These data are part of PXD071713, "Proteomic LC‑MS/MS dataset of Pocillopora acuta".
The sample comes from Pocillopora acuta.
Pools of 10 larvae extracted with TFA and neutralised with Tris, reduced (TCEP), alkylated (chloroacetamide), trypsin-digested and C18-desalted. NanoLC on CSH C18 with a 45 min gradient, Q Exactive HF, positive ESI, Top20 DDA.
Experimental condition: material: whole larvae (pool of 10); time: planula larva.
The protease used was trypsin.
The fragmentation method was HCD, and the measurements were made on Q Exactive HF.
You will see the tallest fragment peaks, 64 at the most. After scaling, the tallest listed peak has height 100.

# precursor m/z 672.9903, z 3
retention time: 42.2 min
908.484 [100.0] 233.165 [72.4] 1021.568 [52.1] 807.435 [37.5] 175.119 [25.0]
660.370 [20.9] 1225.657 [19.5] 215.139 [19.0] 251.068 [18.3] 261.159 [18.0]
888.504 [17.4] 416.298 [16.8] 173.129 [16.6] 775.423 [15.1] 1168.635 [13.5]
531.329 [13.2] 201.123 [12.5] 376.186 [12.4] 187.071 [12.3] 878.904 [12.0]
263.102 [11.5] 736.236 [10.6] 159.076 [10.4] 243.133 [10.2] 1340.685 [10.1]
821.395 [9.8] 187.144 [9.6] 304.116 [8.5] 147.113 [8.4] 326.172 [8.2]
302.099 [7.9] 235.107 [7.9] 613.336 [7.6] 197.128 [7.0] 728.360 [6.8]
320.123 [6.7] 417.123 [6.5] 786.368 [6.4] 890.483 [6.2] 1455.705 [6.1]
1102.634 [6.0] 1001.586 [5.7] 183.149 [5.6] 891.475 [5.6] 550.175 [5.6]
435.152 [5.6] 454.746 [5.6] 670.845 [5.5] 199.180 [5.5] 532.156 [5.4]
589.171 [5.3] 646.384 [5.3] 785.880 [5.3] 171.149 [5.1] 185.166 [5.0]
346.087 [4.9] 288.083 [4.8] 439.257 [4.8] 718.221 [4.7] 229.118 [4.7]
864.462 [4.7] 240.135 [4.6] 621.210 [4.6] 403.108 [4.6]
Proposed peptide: LFDADDDGFITFEDLKR
Confidence in the match: 0.99
PTMs: none | Chemical formula: C91H133N21O31 | Calculated monoisotopic mass: 2015.9476 Da | Cleavages seen: 14 of 16 | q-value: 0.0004 | Observed mass: 2015.949 Da | Order not fixed by the main ion series: L1-F2, L15-K16
Interpreted peaks: 159.076 is int DA-CO | 175.119 is y1 | 187.071 is int DA | 187.144 is int IT-CO | 197.128 is int IT-H2O | 201.123 is int DL-CO | 215.139 is int IT | 229.118 is int DL | 233.165 is a2 | 235.107 is int FD-CO | 261.159 is b2 | 263.102 is int FD | 288.083 is int DDG | 302.099 is int DAD | 320.123 is int DGF | 346.087 is int DDD | 376.186 is b3 | 403.108 is int DDDG | 416.298 is y3 | 417.123 is int DADD | 435.152 is int DDGF | 454.746 is y7++ | 531.329 is y4 | 613.336 is y10++ | 660.370 is y5 | 670.845 is y11++ | 728.360 is y12++ | 785.880 is y13++ | 807.435 is y6 | 821.395 is y14++ | 878.904 is y15++ | 908.484 is y7 | 1021.568 is y8 | 1168.635 is y9 | 1225.657 is y10 | 1340.685 is y11 | 1455.705 is y12